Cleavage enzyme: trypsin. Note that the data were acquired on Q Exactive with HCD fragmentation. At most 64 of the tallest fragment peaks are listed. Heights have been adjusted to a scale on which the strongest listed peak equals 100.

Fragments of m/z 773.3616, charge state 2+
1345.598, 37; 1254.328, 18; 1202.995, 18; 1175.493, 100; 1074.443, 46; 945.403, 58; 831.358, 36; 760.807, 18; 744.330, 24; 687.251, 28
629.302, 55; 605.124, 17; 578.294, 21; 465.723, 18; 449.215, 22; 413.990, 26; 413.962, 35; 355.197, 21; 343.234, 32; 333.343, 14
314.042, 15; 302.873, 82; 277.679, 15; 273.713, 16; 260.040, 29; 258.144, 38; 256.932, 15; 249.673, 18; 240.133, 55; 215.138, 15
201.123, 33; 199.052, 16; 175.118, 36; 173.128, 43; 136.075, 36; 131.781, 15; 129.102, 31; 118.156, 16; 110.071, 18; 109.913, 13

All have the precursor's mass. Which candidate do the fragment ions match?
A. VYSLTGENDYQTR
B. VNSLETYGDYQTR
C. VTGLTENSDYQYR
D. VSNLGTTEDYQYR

Choice C, VTGLTENSDYQYR. b and y ions with a match: 1 for A, 1 for B, 10 for C and 3 for D.

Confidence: very strong, 99%
What each peak is: immonium Y at 136.075 | a2 at 173.128 | y1 at 175.118 | b2 at 201.123 | LT internal at 215.138 | b3-H2O at 240.133 | b3 at 258.144 | y3-NH3 at 449.215 | y4 at 629.302 | y5 at 744.330 | y6 at 831.358 | y7 at 945.403 | y8 at 1074.443 | y9 at 1175.493 | y11 at 1345.598